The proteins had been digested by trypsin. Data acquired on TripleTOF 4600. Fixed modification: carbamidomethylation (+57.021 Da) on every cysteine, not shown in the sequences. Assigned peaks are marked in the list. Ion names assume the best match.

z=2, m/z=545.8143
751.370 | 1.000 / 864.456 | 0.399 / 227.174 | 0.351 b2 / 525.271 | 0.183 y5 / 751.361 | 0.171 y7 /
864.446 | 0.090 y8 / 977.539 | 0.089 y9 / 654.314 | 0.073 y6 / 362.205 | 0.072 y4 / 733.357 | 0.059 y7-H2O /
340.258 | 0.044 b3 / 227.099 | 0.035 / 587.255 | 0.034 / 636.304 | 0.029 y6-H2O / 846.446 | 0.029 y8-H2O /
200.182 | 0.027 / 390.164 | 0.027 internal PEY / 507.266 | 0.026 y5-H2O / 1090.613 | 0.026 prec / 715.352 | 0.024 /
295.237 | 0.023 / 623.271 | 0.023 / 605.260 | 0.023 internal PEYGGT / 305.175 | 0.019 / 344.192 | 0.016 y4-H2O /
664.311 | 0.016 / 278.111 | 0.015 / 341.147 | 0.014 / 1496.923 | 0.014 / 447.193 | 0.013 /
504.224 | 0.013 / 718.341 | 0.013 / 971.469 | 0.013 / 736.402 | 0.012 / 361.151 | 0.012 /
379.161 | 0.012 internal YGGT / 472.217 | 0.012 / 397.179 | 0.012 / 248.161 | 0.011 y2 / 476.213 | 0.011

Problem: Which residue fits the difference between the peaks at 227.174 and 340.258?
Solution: The separation is 113.084, consistent with leucine or isoleucine (L/I) at residue mass 113.084.

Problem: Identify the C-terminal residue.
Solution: K, lysine.

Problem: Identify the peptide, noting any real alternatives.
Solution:
  ILLPEYGGTK 0.99

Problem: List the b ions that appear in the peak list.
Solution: b2 and b3.